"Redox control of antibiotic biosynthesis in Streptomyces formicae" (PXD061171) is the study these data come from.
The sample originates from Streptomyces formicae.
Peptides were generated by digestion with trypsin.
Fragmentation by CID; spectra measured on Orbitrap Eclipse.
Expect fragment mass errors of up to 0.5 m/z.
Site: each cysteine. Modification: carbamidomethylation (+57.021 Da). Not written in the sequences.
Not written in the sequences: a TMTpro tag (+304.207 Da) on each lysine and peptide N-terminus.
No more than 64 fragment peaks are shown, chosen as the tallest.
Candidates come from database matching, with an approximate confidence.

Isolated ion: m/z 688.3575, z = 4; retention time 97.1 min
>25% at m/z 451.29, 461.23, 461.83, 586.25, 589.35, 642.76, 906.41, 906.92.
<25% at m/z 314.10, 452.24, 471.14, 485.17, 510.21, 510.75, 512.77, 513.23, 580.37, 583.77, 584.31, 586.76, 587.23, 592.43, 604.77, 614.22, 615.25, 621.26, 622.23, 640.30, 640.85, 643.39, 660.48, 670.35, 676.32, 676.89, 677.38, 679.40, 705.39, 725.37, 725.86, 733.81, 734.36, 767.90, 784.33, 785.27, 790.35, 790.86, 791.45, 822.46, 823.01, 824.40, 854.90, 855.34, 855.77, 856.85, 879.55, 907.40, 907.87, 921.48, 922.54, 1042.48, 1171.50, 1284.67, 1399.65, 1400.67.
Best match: TWISSYEIDPFSVPDEEK [0.99]
PTMs: only the fixed ones | Elemental formula: C114[13C]14H190N22[15N]4O40 | Calculated monoisotopic mass: 2749.3984 Da | Precursor error: +0.9 ppm | Explained intensity: 41% | Source protein: TldD family protein, Actinobacterial subgroup (KY5_1721, A0A291Q4W2) | Position in protein: 125-142 | Precursor neutral mass: 2749.401 Da | Residues whose order the peaks leave open: T1-W2, P10-F11, D15-E16
Matched peaks:
y1 451.29
y1 13C 452.24
y5++ 461.23
y6++ 510.75
y2 580.37
b2 592.43
y9++ 676.32
b3 705.39
y10++ 734.36
y11++ 790.35
b11++ 822.46
y4 824.40
y12++ 854.90
b12-H2O++ 856.85
b5 879.55
b13-H2O++ 906.92
y5 921.48
y5 13C 922.54
b6 1042.48
b7 1171.50
b8 1284.67
b9 1399.65